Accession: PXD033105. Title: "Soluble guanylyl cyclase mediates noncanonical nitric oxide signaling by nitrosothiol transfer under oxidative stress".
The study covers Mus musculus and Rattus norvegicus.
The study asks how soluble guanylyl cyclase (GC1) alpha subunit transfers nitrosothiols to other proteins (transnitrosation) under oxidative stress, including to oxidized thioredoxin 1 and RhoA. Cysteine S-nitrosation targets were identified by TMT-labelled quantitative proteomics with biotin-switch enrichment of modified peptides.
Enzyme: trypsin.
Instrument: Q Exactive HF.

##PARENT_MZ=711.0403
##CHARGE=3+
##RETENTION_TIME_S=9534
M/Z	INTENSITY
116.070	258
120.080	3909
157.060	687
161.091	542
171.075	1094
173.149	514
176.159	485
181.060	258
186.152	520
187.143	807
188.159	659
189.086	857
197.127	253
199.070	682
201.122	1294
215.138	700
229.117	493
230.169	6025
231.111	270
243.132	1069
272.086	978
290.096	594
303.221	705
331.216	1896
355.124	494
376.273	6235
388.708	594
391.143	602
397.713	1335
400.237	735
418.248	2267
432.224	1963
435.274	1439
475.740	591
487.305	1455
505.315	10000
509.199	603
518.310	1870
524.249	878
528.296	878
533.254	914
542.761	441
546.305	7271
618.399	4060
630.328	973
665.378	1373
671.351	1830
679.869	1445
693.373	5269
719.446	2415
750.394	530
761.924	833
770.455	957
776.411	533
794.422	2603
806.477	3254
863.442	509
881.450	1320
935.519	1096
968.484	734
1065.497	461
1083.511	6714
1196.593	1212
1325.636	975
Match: [TMT6plex]-TSQFTSSDLESTLEK[TMT6plex] 99%
Modified residues: a TMT 6/10/11-plex tag on the N-terminus and a TMT 6/10/11-plex tag on K15; Backbone bonds with an ion: 14 of 14; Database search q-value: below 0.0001; Organism: Rattus norvegicus; Precursor neutral mass: 2130.099 Da; Stretches of unproven order: none
What each peak is: 120.080 imm. F, 161.091 int. TS-CO, 171.075 int. TS-H2O, 187.143 int. TL-CO, 189.086 int. TS, 197.127 int. TL-H2O, 201.122 int. DL-CO, 215.138 int. TL, 229.117 int. DL, 230.169 tag ion, 243.132 int. LE, 272.086 int. SSD-H2O, 290.096 int. SSD, 303.221 a1, 331.216 b1, 376.273 y1, 391.143 int. TSSD, 400.237 b2-H2O, 418.248 b2, 487.305 y2-H2O, 505.315 y2, 518.310 a3, 528.296 b3-H2O, 546.305 b3, 618.399 y3, 665.378 a4, 693.373 b4, 719.446 y4, 776.411 b5-H2O, 794.422 b5, 806.477 y5, 863.442 b6-H2O, 881.450 b6, 935.519 y6, 968.484 b7, 1065.497 b8-H2O, 1083.511 b8, 1196.593 b9, 1325.636 b10